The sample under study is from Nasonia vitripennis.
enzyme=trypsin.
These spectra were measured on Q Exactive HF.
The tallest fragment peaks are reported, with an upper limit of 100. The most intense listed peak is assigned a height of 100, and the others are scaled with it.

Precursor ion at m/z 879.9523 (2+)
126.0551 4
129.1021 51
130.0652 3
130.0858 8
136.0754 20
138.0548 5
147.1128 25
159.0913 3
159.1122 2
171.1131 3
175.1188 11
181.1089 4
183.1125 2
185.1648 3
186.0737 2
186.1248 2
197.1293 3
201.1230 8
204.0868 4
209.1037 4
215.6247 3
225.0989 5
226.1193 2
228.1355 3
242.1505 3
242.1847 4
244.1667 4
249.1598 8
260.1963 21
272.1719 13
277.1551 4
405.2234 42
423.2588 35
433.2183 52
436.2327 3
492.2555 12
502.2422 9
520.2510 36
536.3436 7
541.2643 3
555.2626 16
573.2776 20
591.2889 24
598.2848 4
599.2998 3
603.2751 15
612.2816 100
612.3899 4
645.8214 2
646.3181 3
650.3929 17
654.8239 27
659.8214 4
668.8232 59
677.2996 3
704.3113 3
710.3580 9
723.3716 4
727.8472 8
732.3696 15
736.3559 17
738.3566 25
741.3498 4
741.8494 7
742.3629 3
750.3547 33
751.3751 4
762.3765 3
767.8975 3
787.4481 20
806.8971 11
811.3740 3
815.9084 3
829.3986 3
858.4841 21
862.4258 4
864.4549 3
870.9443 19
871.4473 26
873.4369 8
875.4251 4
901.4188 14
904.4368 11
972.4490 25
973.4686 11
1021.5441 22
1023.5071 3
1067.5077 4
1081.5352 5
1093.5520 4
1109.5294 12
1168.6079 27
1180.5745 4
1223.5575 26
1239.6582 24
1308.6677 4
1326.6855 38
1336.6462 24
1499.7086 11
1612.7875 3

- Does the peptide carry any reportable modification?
  Yes (cyclisation to pyroglutamate on the N-terminus).

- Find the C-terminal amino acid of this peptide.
  Lysine, symbol K.

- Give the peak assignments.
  {"147.11": "y1 +K", "260.20": "y2 +L", "423.26": "y3 +Y", "536.34": "y4 +I", "650.39": "y5 +N", "787.45": "y6 +H", "858.48": "y7 +A", "1021.54": "y8 +Y", "1168.61": "y9 +F", "1239.66": "y10 +A", "1326.69": "y11 +S", "732.37": "y12^2 +H", "767.90": "y13^2 +A", "433.22": "b4", "520.25": "b5 +S", "591.29": "b6 +A", "738.36": "b7 +F", "901.42": "b8 +Y", "972.45": "b9 +A", "555.26": "b10^2 +H", "1223.56": "b11 +N", "612.28": "b11^2", "1336.65": "b12 +I", "668.82": "b12^2", "1499.71": "b13 +Y", "750.35": "b13^2", "1612.79": "b14 +L", "806.90": "b14^2", "129.10": "y1-H2O", "130.09": "y1-NH3", "242.18": "y2-H2O", "1308.67": "y11-H2O", "723.37": "y12-H2O^2", "502.24": "b5-H2O", "573.28": "b6-H2O", "603.28": "b11-H2O^2", "659.82": "b12-H2O^2", "741.35": "b13-H2O^2", "741.85": "b13-NH3^2", "197.13": "a2", "405.22": "a4", "492.26": "a5", "710.36": "a7", "870.94": "parent-H2O^2", "871.45": "parent-NH3^2", "181.11": "int. AH-CO", "209.10": "int. AH", "225.10": "int. HS", "228.14": "int. NI", "249.16": "int. IY-CO", "277.16": "int. IY", "436.23": "int. AHNI", "136.08": "imm Y"}

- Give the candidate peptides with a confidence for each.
  (pyro)-QLAHSAFYAHNIYLK
Assignment confidence: 0.99

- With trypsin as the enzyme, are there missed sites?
  No missed sites.

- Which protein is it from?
  Uncharacterized protein (A0A7M7PXX6), residues 909 to 923; number of other genes with the same peptide: 1.